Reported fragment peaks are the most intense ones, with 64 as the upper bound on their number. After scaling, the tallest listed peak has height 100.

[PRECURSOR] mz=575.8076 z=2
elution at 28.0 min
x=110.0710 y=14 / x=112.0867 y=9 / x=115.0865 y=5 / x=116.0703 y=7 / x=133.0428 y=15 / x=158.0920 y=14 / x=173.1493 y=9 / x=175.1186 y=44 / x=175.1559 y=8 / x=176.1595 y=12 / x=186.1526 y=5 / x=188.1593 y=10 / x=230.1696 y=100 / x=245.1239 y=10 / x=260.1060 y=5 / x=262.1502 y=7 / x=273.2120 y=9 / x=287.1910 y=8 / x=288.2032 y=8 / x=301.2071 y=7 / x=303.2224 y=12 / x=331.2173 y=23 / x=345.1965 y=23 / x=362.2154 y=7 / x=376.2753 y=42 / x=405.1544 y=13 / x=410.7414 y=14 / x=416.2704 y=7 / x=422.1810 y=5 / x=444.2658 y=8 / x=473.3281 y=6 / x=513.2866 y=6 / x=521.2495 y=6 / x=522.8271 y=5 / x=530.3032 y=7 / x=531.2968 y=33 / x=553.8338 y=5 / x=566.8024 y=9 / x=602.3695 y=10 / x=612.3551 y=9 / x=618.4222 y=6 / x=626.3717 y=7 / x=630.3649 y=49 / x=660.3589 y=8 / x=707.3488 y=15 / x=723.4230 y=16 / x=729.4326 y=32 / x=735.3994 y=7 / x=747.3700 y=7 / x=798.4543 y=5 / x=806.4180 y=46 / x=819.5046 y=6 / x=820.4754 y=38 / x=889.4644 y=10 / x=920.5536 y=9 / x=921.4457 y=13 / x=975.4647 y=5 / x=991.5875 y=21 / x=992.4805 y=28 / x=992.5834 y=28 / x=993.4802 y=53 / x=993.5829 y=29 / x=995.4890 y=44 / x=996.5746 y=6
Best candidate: (+229.16)-DVSVVC(+57.02)SR - secure, 99%
Chemical formula: C44[13C]4H84N13[15N]O16S | Monoisotopic mass: 1149.6015 Da | Error: -0.7 ppm | Intensity explained: 46% | Bonds covered: 7 of 7 | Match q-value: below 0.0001 | Taxon: Mus musculus
What each peak is: 230.1696 whole tag, 630.3649 b4, 806.4180 y7, 175.1186 y1, 531.2968 b3, 729.4326 b5, 345.1965 b1, 133.0428 imm. C(cam), 707.3488 y6, 158.0920 y1-NH3, 405.1544 y3-NH3, 602.3695 a4, 889.4644 b6, 245.1239 y2-NH3, 566.8024 prec-H2O++, 612.3551 b4-H2O, 112.0867 imm. R-NH3, 444.2658 b2, 262.1502 y2, 416.2704 a2, 513.2866 b3-H2O, 521.2495 y4, 422.1810 y3

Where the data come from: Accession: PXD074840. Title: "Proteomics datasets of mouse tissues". The sample analysed here came from Mus musculus. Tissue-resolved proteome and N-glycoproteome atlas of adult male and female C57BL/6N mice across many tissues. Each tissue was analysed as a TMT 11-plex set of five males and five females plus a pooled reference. Sample conditions: strain: C57BL/6N; sex: male and female mixed in TMT set. Proteins were cut into peptides with trypsin. The mass spectrometer used was Orbitrap Exploris 240, with HCD as the fragmentation method.